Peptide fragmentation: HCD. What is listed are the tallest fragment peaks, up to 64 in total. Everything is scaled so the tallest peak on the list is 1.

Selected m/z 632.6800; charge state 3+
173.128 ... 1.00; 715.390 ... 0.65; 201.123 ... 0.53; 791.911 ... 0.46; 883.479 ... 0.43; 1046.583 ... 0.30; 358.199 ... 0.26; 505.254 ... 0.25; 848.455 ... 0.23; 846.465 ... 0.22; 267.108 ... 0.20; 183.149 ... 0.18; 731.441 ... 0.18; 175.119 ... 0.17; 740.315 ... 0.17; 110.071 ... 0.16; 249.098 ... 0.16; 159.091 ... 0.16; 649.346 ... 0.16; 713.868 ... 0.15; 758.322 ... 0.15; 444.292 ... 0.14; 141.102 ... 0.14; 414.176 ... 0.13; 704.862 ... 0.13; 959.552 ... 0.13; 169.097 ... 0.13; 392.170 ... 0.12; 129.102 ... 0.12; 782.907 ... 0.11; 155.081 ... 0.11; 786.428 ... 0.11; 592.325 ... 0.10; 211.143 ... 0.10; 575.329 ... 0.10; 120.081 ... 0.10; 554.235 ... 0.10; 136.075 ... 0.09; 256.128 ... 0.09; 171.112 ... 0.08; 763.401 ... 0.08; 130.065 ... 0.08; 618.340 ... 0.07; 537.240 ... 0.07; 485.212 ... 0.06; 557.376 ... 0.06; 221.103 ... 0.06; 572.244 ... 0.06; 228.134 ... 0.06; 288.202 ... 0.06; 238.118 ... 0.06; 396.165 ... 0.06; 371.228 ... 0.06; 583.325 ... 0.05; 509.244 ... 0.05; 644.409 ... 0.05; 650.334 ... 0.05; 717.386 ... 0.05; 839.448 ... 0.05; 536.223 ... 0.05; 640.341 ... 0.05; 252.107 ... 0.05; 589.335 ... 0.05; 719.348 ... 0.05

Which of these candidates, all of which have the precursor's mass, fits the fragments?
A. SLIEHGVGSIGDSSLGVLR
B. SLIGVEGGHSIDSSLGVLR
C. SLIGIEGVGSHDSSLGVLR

SLIGVEGGHSIDSSLGVLR, labeled B. Ion matches (b and y): 10 for A, 17 for B and 12 for C.

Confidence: high
Explained peaks: 173.128 -> a2 | 201.123 -> b2 | 791.911 -> y16²⁺ | 1046.583 -> y10 | 848.455 -> y17²⁺ | 846.465 -> y8 | 731.441 -> y7 | 175.119 -> y1 | 110.071 -> Imm-H | 649.346 -> y13²⁺ | 713.868 -> y14²⁺ | 444.292 -> y4 | 704.862 -> y14-H2O²⁺ | 959.552 -> y9 | 782.907 -> y16-H2O²⁺ | 592.325 -> y11²⁺ | 171.112 -> IG internal | 763.401 -> y15²⁺ | 557.376 -> y5 | 288.202 -> y2 | 371.228 -> b4 | 644.409 -> y6 | 839.448 -> y17-H2O²⁺ | 640.341 -> y13-H2O²⁺ | 252.107 -> GGH internal